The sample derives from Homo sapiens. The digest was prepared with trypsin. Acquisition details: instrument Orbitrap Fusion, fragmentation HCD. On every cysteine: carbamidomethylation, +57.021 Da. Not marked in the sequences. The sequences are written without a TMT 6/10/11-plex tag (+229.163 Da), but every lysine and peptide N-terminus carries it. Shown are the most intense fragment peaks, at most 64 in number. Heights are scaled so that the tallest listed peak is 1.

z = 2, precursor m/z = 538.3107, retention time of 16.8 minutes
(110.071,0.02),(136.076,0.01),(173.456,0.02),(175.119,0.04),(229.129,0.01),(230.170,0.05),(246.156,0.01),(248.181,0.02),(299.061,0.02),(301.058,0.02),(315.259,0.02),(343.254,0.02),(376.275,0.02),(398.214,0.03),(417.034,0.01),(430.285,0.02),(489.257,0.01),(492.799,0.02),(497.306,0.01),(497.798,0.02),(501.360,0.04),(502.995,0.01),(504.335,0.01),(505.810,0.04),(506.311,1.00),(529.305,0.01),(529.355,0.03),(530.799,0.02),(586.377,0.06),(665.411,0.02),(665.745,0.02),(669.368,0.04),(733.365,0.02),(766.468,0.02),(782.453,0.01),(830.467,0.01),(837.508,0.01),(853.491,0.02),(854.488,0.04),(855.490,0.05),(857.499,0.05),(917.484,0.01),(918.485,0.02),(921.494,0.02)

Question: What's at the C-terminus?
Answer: Residue: arginine (R).

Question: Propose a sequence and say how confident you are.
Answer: LSVGPM[Oxidation]AR (prob. 99%)

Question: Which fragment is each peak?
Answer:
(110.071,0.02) [?],(136.076,0.01) [?],(173.456,0.02) [?],(175.119,0.04) [y1],(229.129,0.01) [y2-NH3],(230.170,0.05) [cleaved tag],(246.156,0.01) [y2],(248.181,0.02) [?],(299.061,0.02) [?],(301.058,0.02) [?],(315.259,0.02) [a1],(343.254,0.02) [b1],(376.275,0.02) [?],(398.214,0.03) [?],(417.034,0.01) [?],(430.285,0.02) [b2],(489.257,0.01) [?],(492.799,0.02) [?],(497.306,0.01) [?],(497.798,0.02) [?],(501.360,0.04) [a3],(502.995,0.01) [?],(504.335,0.01) [?],(505.810,0.04) [?],(506.311,1.00) [p-CH4SO²⁺],(529.305,0.01) [p-H2O²⁺],(529.355,0.03) [b3],(530.799,0.02) [?],(586.377,0.06) [b4],(665.411,0.02) [?],(665.745,0.02) [?],(669.368,0.04) [y7-CH4SO],(733.365,0.02) [y7],(766.468,0.02) [b6-CH4SO],(782.453,0.01) [?],(830.467,0.01) [b6],(837.508,0.01) [b7-CH4SO],(853.491,0.02) [?],(854.488,0.04) [?],(855.490,0.05) [?],(857.499,0.05) [?],(917.484,0.01) [?],(918.485,0.02) [?],(921.494,0.02) [?]